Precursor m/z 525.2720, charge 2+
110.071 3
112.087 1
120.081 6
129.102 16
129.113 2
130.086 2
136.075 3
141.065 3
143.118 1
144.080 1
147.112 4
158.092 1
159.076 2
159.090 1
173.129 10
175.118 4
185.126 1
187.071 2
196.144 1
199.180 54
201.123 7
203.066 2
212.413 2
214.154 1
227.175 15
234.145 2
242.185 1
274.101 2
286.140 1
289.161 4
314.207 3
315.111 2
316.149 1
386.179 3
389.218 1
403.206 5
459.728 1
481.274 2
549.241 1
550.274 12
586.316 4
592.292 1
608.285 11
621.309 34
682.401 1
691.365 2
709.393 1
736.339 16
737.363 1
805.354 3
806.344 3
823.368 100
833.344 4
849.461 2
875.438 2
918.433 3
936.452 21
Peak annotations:
  175.118 y(1) +R
  289.161 y(3) +GG
  403.206 y(4) +N
  550.274 y(5) +F
  621.309 y(6) +A
  736.339 y(7) +D
  823.368 y(8) +S
  936.452 y(9) +L
  227.175 b(2) +IL
  314.207 b(3) +S
  158.092 y(1)-17
  386.179 y(4)-17
  805.354 y(8)-18
  806.344 y(8)-17
  459.728 y(9)-18^2+
  199.180 a(2)
  159.076 int. DA-28
  173.129 int. LS-28
  187.071 int. DA
  201.123 int. LS
  203.066 int. SD
  274.101 int. SDA
  316.149 int. LSD
  112.087 imm. R-17
  120.081 imm. F
  129.113 imm. R
Leading candidate: ILSDAFNGGR
P(correct): 0.99
Modified residues: none; Molecular formula: C45H72N14O15; Theoretical neutral mass: 1048.5302 Da; Error: -0.7 ppm; Backbone bonds with an ion: 8 of 9; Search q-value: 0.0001; Taxon: Mus musculus; Residues whose order the peaks leave open: none

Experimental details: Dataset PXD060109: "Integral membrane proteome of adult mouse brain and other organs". Origin (species): Mus musculus. Experimental condition: genotype: wild type; material: kidney; extract: integral membrane fraction (carbonate-extracted); time: adult. Digestion was done with trypsin.